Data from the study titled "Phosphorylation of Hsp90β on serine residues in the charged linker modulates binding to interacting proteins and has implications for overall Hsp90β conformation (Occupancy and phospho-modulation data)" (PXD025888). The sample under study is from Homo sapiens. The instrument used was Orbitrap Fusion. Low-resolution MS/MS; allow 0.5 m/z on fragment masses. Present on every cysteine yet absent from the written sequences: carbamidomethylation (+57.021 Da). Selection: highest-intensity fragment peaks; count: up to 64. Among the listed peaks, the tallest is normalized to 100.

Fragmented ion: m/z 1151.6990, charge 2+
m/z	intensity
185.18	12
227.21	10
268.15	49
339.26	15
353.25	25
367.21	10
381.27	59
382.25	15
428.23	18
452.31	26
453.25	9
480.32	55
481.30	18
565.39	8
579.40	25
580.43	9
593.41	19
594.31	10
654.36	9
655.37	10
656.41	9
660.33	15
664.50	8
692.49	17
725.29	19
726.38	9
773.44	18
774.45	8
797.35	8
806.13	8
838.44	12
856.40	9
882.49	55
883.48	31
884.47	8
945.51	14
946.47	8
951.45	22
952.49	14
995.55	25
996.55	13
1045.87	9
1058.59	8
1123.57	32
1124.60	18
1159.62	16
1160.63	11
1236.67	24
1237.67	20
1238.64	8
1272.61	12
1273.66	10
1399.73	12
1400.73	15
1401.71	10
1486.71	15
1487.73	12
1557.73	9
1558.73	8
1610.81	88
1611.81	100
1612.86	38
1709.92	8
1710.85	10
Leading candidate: VLPGLLVPLQITLGDIYTQLK[Label:13C(6)15N(2)]
Posterior probability: 99%
Other possibilities: none
Modifications: a heavy SILAC label on K21
Formula: C103[13C]6H184N22[15N]2O29
Precursor error: +1.4 ppm
Explained intensity: 50%
Backbone bonds with an ion: 13 of 20
Protein: Putative RNA polymerase II subunit B1 CTD phosphatase RPAP2 (RPAP2, Q8IXW5)
Location: 513-533
Organism: Homo sapiens
Observed mass: 2301.383 Da
Residues whose order the peaks leave open: V1-L2, P3-G4, P8-L9, G14-D15, Y17-Q19, L20-K21
Peak assignments: 185.18 = a(2), 268.15 = y(2), 339.26 = a(4), 367.21 = b(4), 452.31 = a(5), 480.32 = b(5), 481.30 = b(5) isotope, 565.39 = a(6), 593.41 = b(6), 594.31 = b(6) isotope, 660.33 = y(5), 664.50 = a(7), 692.49 = b(7), 773.44 = y(6), 774.45 = y(6) isotope, 806.13 = y(14)^2, 945.51 = y(8), 946.47 = y(8) isotope, 1045.87 = y(19)^2, 1058.59 = y(9), 1159.62 = y(10), 1160.63 = y(10) isotope, 1272.61 = y(11), 1273.66 = y(11) isotope, 1400.73 = y(12), 1401.71 = y(12) isotope, 1610.81 = y(14), 1611.81 = y(14) isotope, 1709.92 = y(15), 1710.85 = y(15) isotope